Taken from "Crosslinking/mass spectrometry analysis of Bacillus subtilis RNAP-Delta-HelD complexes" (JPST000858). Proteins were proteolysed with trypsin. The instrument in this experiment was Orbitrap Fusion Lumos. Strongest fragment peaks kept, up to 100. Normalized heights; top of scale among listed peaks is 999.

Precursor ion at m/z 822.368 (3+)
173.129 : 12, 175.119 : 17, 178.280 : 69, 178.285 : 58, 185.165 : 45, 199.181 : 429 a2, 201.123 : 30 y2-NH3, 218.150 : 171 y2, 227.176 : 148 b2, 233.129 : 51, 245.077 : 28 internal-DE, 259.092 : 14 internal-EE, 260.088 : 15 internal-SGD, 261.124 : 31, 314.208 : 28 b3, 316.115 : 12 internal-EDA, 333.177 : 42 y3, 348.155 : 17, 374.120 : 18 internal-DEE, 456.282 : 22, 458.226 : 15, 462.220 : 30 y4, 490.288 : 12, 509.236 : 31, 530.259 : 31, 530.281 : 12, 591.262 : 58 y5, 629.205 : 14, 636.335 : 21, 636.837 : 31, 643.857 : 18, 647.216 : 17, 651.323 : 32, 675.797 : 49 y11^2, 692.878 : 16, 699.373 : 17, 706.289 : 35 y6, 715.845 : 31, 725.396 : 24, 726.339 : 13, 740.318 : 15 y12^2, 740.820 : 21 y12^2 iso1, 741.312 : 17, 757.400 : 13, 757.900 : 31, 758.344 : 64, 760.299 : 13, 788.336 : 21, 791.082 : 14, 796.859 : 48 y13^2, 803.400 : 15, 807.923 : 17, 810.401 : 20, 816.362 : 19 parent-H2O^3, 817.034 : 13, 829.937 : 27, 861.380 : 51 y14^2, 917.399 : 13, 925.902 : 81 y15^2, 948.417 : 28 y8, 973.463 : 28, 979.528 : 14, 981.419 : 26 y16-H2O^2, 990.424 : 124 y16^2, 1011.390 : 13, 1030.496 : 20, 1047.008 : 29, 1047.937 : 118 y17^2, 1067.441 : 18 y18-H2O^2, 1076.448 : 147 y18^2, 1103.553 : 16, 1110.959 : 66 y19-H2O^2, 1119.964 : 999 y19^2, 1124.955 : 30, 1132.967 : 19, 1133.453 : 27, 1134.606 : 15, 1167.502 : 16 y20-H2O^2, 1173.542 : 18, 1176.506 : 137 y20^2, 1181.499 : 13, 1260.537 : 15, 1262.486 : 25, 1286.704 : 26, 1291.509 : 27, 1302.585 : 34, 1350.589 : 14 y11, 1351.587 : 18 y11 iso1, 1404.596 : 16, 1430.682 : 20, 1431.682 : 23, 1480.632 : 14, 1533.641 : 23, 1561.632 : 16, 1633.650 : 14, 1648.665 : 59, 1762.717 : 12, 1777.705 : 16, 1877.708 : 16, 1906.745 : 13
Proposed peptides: {"ILSGDEEEIEMRDLEDEEDAK": "very strong"}
Molecular formula: C100H161N25O45S; Share of listed intensity explained: 66%; Bonds covered: 16 of 20; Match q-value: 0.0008; Order not shown by the fragments: M11-D13, L14-E15, A20-K21